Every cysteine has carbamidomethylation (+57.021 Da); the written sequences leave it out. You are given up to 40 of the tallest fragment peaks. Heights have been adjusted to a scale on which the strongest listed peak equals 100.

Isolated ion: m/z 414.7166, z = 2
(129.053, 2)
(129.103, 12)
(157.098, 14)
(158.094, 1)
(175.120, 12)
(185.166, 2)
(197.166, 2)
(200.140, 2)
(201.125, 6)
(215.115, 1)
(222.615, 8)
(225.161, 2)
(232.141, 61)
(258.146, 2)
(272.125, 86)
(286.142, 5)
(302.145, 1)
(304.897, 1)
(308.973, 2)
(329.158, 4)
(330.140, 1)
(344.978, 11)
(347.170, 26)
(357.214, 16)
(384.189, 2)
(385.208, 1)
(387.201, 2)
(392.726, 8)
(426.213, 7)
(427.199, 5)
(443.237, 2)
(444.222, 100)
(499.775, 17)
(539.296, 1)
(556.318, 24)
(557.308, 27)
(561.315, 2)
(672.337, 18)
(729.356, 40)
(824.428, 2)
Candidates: {"VGDLPN[+0.9840]GR": 0.99}
Modified residues: deamidation on N6
Chemical formula: C34H57N11O13
Share of listed intensity explained: 83%
Precursor neutral mass: 827.419 Da
Marked peaks: [(129.103, "a2"), (157.098, "b2"), (158.094, "y1-NH3"), (175.120, "y1"), (215.115, "y2-NH3"), (222.615, "y4++"), (232.141, "y2"), (272.125, "b3"), (286.142, "int(GDL)"), (329.158, "y3-H2O"), (330.140, "y3-NH3"), (347.170, "y3"), (357.214, "a4"), (385.208, "b4"), (426.213, "y4-H2O"), (427.199, "y4-NH3"), (444.222, "y4"), (557.308, "y5"), (672.337, "y6"), (729.356, "y7")]

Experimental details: Sample organism: Homo sapiens. Fragmentation used: HCD.